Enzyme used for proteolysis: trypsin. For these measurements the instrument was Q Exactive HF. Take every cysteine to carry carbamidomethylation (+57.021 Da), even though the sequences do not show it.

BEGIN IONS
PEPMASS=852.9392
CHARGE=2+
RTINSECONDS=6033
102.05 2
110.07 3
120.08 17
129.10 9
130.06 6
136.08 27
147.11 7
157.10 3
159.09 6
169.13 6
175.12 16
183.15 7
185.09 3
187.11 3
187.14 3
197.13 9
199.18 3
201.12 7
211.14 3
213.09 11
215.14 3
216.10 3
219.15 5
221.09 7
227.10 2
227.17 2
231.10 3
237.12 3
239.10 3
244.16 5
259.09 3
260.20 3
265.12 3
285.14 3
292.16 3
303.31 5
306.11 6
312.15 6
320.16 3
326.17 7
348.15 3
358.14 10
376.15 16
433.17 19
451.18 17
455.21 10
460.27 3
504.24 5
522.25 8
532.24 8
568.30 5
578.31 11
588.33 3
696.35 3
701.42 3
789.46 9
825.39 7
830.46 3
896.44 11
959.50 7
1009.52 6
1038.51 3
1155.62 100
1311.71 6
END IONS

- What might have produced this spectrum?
  * ETYGVPVEEIQEAIK | 99%

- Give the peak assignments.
  y_1 = 147.11 | y_2 = 260.20 | y_4 = 460.27 | y_5 = 588.33 | y_6 = 701.42 | y_7 = 830.46 | y_8 = 959.50 | y_10 = 1155.62 | y_10^2 = 578.31 | y_12 = 1311.71 | b_2 = 231.10 | b_4 = 451.18 | y_1-H2O = 129.10 | b_2-H2O = 213.09 | b_3-H2O = 376.15 | b_4-H2O = 433.17 | b_5-H2O = 532.24 | a_1 = 102.05 | int GV = 157.10 | int VP-CO = 169.13 | int VP = 197.13 | int YG = 221.09 | int TY-CO = 237.12 | int EE = 259.09 | int TY = 265.12 | int YGV = 320.16 | int PVE = 326.17 | int PVEE = 455.21 | int PVEEI = 568.30 | int PVEEIQ = 696.35 | immonium Y = 136.08

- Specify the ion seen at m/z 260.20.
  m/z 260.20 is y_2: the last 2 residues (IK), charge 1+.

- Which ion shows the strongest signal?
  Ion y_10 is the peak at m/z 1155.62: the last 10 residues (PVEEIQEAIK), charge 1+.